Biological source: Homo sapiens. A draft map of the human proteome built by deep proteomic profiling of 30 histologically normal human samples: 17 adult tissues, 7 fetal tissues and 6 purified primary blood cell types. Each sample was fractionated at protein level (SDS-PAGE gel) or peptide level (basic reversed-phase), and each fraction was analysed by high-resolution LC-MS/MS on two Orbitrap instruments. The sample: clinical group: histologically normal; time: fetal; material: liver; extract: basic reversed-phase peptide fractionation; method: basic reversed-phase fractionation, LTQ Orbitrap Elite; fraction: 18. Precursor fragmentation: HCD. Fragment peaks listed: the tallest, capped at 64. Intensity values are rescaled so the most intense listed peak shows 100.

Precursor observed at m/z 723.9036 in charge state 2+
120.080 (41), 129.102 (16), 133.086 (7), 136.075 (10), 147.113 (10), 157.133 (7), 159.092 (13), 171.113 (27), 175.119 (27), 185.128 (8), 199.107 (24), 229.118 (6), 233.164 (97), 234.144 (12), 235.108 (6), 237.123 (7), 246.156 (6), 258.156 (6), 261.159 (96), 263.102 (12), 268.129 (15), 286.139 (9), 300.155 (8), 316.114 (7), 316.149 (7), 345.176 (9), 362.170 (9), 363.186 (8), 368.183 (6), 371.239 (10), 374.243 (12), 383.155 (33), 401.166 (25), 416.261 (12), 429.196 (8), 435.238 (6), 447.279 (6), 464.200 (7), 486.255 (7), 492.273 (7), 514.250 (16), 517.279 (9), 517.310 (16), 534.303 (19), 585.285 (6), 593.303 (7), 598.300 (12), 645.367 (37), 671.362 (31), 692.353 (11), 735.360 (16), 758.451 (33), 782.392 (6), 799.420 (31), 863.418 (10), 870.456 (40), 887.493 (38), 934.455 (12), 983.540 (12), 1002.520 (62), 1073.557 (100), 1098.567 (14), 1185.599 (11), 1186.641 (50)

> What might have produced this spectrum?
LFIADEIQTGLAR
Match confidence: 99%
Competing matches: none found

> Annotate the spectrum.
imm F 120.080
internal IA-CO 157.133
internal GL 171.113
y1 175.119
internal IA 185.128
a2 233.164
y2 246.156
b2 261.159
internal IAD 300.155
internal ADE 316.114
b3 374.243
y4 416.261
internal IADE 429.196
y5 517.310
y6 645.367
y7 758.451
y8 887.493
y9 1002.520
y10 1073.557
y11 1186.641

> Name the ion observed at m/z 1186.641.
That's y11 at m/z 1186.641, in other words the last 11 residues (IADEIQTGLAR), charge 1+.

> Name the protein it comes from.
Ornithine aminotransferase, mitochondrial (OAT, P04181), residues 259 to 271.